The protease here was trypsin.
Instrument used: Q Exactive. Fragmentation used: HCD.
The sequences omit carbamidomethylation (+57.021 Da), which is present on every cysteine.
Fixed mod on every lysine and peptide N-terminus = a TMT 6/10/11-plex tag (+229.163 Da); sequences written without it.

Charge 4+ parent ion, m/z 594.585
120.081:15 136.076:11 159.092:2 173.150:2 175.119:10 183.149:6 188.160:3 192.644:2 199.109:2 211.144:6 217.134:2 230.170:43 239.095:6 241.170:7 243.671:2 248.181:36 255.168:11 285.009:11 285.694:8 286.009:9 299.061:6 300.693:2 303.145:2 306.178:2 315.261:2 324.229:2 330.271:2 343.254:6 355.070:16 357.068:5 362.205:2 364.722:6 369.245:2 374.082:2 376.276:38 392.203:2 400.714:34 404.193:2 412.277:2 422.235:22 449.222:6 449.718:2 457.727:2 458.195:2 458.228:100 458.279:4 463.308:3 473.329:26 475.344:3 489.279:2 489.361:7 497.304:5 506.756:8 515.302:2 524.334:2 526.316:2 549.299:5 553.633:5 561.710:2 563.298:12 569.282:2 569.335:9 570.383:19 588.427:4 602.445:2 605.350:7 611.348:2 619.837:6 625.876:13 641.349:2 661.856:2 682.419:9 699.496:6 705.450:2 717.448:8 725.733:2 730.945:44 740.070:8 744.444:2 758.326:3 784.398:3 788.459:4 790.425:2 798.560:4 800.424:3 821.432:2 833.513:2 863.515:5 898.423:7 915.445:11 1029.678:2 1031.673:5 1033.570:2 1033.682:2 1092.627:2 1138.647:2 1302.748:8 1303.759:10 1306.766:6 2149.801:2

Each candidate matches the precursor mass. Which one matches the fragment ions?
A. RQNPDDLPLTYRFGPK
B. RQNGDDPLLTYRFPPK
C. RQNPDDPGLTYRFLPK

RQNGDDPLLTYRFPPK, choice B.

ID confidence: 99%
Assignments:
F immonium 120.081
Y immonium 136.076
internal-PL-CO 183.149
internal-PL 211.144
whole tag 230.170
y3^2 285.694
b3-NH3^2 306.178
internal-PLL 324.229
y1 376.276
b5-NH3^2 392.203
b5^2 400.714
b6-H2O^2 449.222
b6-NH3^2 449.718
b6^2 458.228
y2 473.329
b2-NH3 497.304
b7^2 506.756
b12^3 553.633
b8^2 563.298
y7^2 569.335
y3 570.383
b3-NH3 611.348
b9^2 619.837
y8^2 625.876
y9^2 682.419
y4 717.448
y10^2 730.945
internal-PLLTYR 744.444
y11^2 788.459
b5 800.424
b12-NH3^2 821.432
b6-NH3 898.423
b6 915.445